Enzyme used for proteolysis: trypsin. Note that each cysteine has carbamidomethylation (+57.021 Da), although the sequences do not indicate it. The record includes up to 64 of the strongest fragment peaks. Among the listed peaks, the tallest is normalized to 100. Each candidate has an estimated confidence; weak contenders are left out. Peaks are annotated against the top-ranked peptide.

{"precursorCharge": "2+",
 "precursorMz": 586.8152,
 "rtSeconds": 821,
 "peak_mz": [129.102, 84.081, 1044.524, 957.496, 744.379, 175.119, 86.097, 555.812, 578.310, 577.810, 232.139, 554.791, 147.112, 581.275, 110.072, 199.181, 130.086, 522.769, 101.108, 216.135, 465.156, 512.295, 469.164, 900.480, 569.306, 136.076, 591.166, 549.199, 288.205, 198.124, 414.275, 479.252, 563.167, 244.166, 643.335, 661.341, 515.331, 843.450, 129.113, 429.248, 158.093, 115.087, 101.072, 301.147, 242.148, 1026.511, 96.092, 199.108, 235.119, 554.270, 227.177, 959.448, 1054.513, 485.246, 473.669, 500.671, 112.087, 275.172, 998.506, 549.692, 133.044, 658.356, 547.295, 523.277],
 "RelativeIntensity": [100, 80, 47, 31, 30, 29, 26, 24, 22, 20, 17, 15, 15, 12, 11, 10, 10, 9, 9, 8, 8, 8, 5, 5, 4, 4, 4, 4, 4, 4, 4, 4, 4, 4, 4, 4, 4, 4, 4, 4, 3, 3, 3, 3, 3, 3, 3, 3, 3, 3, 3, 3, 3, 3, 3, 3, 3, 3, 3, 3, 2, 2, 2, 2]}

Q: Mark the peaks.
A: 84.081 imm K-NH3, 1044.524 y(10), 957.496 y(9), 744.379 y(6), 175.119 y(1), 86.097 imm L/I, 578.310 parent-NH3^2+, 577.810 parent-H2O^2+, 110.072 imm H, 522.769 y(10)^2+, 101.108 a(1), 216.135 b(2), 512.295 y(4), 900.480 y(8), 288.205 y(2), 198.124 b(2)-H2O, 479.252 y(9)^2+, 643.335 y(5), 661.341 b(7), 843.450 y(7), 129.113 imm R, 429.248 b(5), 158.093 y(1)-NH3, 1026.511 y(10)-H2O, 199.108 b(2)-NH3, 112.087 imm R-NH3, 998.506 b(10)

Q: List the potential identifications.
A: KSGGVTMSHLR
Conf.: confident, 99%

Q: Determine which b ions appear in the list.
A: b2, b5, b7 and b10.

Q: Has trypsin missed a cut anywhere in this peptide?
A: 1, after K1.

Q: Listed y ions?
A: y1, y2, y4, y5, y6, y7, y8, y9 and y10.

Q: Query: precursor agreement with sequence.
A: Calculated m/z 586.8139 implies an error of +2.3 ppm.